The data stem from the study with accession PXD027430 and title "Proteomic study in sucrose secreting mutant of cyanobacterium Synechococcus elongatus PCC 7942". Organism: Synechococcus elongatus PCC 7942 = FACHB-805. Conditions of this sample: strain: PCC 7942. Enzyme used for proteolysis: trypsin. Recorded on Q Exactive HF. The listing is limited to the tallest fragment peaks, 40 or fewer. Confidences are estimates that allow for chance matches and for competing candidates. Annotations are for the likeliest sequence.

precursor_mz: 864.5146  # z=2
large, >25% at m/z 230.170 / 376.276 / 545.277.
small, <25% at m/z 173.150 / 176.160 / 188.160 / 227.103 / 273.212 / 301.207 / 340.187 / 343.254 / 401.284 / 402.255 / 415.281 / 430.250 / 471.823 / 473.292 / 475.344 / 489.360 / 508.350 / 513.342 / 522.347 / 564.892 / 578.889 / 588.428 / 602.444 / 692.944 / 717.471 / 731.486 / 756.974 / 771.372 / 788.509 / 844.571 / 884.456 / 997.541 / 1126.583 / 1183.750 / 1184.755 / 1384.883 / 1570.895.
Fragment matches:
376.276: y1 +K[TMT6plex]
489.360: y2 +L
602.444: y3 +L
731.486: y4 +E
844.571: y5 +L
1183.750: y8 +PEI
301.207: b1 +[TMT6plex]-A
430.250: b2 +E
545.277: b3 +D
771.372: b5 +PE
884.456: b6 +I
997.541: b7 +L
1126.583: b8 +E
273.212: a1
402.255: a2
227.103: int. PE
340.187: int. PEI
230.170: tag ion
1184.755: y8 isotope
Best candidate: [TMT6plex]-AEDPEILELLK[TMT6plex]
Certainty: very high
Mods: a TMT 6/10/11-plex tag on the N-terminus and a TMT 6/10/11-plex tag on K11 | Calculated monoisotopic mass: 1727.0122 Da | Precursor mass error: +1.4 ppm | Share of listed intensity explained: 68% | Backbone bonds with an ion: 9 of 10 | Neutral mass: 1727.015 Da